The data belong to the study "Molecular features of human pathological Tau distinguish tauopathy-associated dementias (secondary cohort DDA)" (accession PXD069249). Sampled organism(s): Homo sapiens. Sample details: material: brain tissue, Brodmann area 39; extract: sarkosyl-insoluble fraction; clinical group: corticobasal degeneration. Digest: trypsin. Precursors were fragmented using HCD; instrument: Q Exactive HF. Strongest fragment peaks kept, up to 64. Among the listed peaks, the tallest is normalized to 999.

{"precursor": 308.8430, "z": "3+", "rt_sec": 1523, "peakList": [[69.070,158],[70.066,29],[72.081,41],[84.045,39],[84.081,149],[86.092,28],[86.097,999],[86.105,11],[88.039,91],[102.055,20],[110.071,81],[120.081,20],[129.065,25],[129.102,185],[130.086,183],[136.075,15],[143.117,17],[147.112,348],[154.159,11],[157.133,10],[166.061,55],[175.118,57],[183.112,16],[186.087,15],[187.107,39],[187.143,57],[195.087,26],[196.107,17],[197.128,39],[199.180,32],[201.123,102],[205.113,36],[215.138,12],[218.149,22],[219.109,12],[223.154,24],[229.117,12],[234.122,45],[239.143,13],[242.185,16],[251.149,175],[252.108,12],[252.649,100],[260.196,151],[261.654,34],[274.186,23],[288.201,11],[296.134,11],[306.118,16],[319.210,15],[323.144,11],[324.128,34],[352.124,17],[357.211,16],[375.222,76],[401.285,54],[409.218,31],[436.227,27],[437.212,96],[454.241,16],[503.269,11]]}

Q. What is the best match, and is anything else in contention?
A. IHGEIDIK, probability 0.99

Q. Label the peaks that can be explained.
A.
86.097	imm L/I
147.112	y1
129.102	y1-H2O
130.086	y1-NH3
251.149	b2
260.196	y2
84.081	imm K-NH3
201.123	int. ID-CO
437.212	b4
88.039	imm D
110.071	imm H
375.222	y3
84.045	imm E-H2O
324.128	int. HGE
409.218	a4
195.087	int. HG
223.154	a2
102.055	imm E
357.211	y3-H2O
242.185	y2-H2O
306.118	int. HGE-H2O
219.109	b4^2
229.117	int. ID

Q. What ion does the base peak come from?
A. The ion imm L/I accounts for m/z 86.097: the immonium ion of leucine or isoleucine.

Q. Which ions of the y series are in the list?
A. y1, y2 and y3.

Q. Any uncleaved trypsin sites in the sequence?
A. Missed cleavages: none.

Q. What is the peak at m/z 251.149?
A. Ion b2 is the peak at m/z 251.149: the first 2 residues (IH), charge 1+.